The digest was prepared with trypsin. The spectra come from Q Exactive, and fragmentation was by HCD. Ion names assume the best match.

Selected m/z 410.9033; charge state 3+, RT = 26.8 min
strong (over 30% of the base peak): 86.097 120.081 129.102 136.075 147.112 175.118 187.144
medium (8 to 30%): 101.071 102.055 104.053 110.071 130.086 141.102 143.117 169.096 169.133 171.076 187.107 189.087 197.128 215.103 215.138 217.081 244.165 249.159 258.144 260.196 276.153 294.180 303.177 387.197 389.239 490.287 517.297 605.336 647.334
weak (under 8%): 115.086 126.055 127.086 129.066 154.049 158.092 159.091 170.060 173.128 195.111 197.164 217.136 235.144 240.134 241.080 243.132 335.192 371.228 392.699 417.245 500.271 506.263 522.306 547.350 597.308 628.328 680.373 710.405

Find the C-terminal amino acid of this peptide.
That is lysine (K).

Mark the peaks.
147.112 y1 | 276.153 y2 | 389.239 y3 | 490.287 y4 | 371.228 b3 | 500.271 b4 | 628.328 b5 | 129.102 y1-H2O | 130.086 y1-NH3 | 258.144 y2-H2O | 86.097 immonium L/I | 101.071 immonium Q | 102.055 immonium E

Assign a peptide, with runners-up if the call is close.
KIEEQLTLEK
P(correct): 99%

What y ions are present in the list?
y1, y2, y3 and y4.

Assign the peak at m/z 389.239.
m/z 389.239 = y3; the last 3 residues (LEK), charge 1+.